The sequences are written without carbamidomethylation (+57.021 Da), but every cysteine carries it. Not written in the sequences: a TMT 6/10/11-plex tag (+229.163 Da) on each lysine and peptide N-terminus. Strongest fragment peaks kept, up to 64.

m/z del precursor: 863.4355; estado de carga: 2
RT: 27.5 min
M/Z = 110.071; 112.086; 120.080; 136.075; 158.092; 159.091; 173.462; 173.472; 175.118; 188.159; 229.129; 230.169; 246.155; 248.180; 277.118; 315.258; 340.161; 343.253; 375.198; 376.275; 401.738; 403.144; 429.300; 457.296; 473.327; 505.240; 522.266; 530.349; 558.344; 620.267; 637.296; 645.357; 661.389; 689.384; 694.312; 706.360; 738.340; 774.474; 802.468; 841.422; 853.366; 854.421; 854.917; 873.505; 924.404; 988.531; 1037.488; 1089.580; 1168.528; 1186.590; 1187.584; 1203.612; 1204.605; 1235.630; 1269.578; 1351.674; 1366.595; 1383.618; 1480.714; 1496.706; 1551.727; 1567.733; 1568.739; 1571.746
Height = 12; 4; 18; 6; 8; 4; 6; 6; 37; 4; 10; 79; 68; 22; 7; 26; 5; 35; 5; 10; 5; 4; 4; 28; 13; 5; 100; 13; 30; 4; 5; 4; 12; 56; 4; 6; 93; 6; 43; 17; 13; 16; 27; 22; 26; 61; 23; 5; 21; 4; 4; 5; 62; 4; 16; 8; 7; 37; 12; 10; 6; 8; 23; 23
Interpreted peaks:
175.118 y1 +R
246.155 y2 +A
375.198 y3 +E
522.266 y4 +F
637.296 y5 +D
738.340 y6 +T
853.366 y7 +D
924.404 y8 +A
1037.488 y9 +I
1168.528 y10 +M
1269.578 y11 +T
1383.618 y12 +N
343.253 b1 +L
457.296 b2 +N
558.344 b3 +T
689.384 b4 +M
802.468 b5 +I
873.505 b6 +A
988.531 b7 +D
1089.580 b8 +T
1204.605 b9 +D
1351.674 b10 +F
1480.714 b11 +E
158.092 y1-NH3
229.129 y2-NH3
505.240 y4-NH3
620.267 y5-NH3
1366.595 y12-NH3
1186.590 b9-H2O
1187.584 b9-NH3
315.258 a1
429.300 a2
530.349 a3
661.389 a4
774.474 a5
854.917 p-NH3++
277.118 int FE
403.144 int ADTD
112.086 imm R-NH3
120.080 imm F
230.169 intact tag
Putative peptide: LNTMIADTDFEAR (prob. 0.99)
Monoisotopic mass: 1724.8606 Da; Precursor mass error: -2.4 ppm; Explained intensity: 83%; Bonds covered: 12 of 12; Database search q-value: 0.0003; Taxon: Chaetomium thermophilum; Observed mass: 1724.856 Da; Order taken from the database: none

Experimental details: The sample originates from Thermochaetoides thermophila. Sample details: strain: CGMCC 3.17990; material: mycelium; medium: CCM medium; time: 3 days growth; temperature: 30, 50 and 55 °C mixed in one TMT set; fraction: 12. Peptides were produced with trypsin as the protease. Fragmentation was carried out by HCD, with Q Exactive Plus as the instrument.